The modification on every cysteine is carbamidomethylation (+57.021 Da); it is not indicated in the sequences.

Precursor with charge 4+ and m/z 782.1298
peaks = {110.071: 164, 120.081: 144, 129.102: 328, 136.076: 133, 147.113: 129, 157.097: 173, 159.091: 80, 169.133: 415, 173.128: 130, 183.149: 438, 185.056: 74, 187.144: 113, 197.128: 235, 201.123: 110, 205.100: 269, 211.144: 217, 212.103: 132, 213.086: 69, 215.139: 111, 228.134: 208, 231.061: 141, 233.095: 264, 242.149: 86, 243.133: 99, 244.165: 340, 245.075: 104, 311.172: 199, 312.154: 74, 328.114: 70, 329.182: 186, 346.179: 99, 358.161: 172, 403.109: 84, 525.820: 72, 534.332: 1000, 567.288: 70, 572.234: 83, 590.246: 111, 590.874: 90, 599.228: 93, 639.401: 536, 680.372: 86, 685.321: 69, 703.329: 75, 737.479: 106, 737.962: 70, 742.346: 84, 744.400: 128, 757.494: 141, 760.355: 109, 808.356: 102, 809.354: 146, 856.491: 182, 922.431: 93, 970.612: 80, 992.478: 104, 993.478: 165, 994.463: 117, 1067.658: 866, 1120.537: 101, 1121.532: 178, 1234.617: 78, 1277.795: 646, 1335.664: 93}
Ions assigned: y1 +K (147.113) | y7 (757.494) | y9 +NV (970.612) | y10 +P (1067.658) | y10++ (534.332) | y11++ +L (590.874) | y12 +P (1277.795) | y12++ (639.401) | b2 +TM (233.095) | b3 +L (346.179) | b5 +ED (590.246) | b6 +L (703.329) | b7 +G (760.355) | y1-H2O (129.102) | y10-NH3++ (525.820) | b5-H2O (572.234) | b6-H2O (685.321) | b7-H2O (742.346) | a2 (205.100) | int(PV-CO) (169.133) | int(PL-CO) (183.149) | int(PV) (197.128) | int(PL) (211.144) | int(PN) (212.103) | int(DP) (213.086) | int(LE-CO) (215.139) | int(DD) (231.061) | int(LE) (243.133) | int(ED) (245.075) | int(PNV) (311.172) | int(DPV) (312.154) | int(DDP) (328.114) | int(LED) (358.161) | int(GDDD) (403.109) | int(PNVNAA) (567.288)
Likeliest peptide: TMLEDLGMDDEGDDDPVPLPNVNAAILKK (fairly confident, 90%)
Bond coverage: 11 of 28; Taxon: Mus musculus; Observed mass: 3124.490 Da; Order not shown by the fragments: T1-M2, E4-D5, M8-V17, N21-V22, N23-K28

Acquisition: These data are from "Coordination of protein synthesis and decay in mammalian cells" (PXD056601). Species: Mus musculus. The protein sample was treated with trypsin for digestion. Acquisition details: instrument Orbitrap Exploris 480, fragmentation HCD.